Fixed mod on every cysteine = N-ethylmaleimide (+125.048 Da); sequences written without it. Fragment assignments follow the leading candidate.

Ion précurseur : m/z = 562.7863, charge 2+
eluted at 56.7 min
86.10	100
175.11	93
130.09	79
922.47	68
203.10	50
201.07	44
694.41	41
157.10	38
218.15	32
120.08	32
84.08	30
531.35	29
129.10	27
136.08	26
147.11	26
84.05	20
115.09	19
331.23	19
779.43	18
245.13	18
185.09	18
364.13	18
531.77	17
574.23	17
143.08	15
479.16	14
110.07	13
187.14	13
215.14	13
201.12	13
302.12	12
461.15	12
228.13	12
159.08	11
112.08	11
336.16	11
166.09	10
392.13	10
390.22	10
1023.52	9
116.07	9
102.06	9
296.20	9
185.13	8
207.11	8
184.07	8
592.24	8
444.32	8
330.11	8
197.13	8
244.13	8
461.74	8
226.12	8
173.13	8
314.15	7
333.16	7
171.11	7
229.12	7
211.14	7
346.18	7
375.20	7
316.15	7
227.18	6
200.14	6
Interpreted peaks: 147.11 is y1, 218.15 is y2, 331.23 is y3, 444.32 is y4, 531.35 is y5, 694.41 is y6, 922.47 is y7, 461.74 is y7^2+, 1023.52 is y8, 203.10 is b2, 129.10 is y1-H2O, 130.09 is y1-NH3, 200.14 is y2-H2O, 201.12 is y2-NH3, 185.09 is b2-H2O, 175.11 is a2, 185.13 is int(IA), 227.18 is int(LI), 302.12 is int(TC-CO), 330.11 is int(TC), 364.13 is int(CY-CO), 392.13 is int(CY), 461.15 is int(CYS-H2O), 479.16 is int(CYS), 592.24 is int(CYSL), 84.08 is imm K-NH3, 86.10 is imm L/I, 136.08 is imm Y
Peptide: TTCYSLIAK
ID confidence: firm
Could also be: n/a
Error: -0.3 ppm; Share of listed intensity explained: 62%; Bonds covered: 8 of 8; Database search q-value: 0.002; Measured neutral mass: 1123.558 Da; Residues whose order the peaks leave open: none

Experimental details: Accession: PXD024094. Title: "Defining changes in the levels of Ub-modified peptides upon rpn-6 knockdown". Sample organism: Caenorhabditis elegans. Worms lysed in urea, trypsin digested, diGly (K-ε-GG) antibody enrichment of Ub-peptides, C18 StageTip cleanup, label-free LC-MS/MS on Q Exactive Plus. Sample conditions: material: whole worms; genotype: wild type; time: day 5 of adulthood; extract: diGly (K-ε-GG) peptide enrichment; treatment: vector RNAi (control). Proteins were subjected to digestion with trypsin. These are HCD spectra.